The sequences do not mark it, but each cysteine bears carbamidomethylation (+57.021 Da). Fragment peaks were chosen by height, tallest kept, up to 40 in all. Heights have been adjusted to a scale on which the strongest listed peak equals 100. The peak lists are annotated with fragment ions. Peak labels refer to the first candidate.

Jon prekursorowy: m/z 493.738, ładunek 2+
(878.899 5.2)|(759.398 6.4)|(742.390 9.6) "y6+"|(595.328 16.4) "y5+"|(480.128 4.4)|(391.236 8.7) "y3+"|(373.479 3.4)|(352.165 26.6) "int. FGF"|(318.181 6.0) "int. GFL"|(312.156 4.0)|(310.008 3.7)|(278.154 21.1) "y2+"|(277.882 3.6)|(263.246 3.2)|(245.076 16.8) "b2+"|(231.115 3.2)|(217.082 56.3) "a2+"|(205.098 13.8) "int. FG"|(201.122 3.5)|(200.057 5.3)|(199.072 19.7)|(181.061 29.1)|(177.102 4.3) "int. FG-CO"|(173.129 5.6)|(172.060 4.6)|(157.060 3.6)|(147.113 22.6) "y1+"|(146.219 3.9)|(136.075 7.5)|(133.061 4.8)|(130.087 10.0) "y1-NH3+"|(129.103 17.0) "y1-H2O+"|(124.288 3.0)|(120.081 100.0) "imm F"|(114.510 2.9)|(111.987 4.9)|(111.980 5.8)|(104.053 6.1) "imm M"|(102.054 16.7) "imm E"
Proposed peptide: DEFGFLMK (firm)
Explained intensity: 71%
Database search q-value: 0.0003
Source protein: Methyl-accepting chemotaxis protein (TPE_0542, S5ZYC2)
Observed mass: 985.461 Da
Residues whose order the peaks leave open: D1-E2, G4-F5

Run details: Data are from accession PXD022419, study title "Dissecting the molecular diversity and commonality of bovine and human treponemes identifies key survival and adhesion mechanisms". Sample conditions: organism: Treponema pedis; material: cell pellet. Enzyme used for proteolysis: trypsin. Instrument = Q Exactive.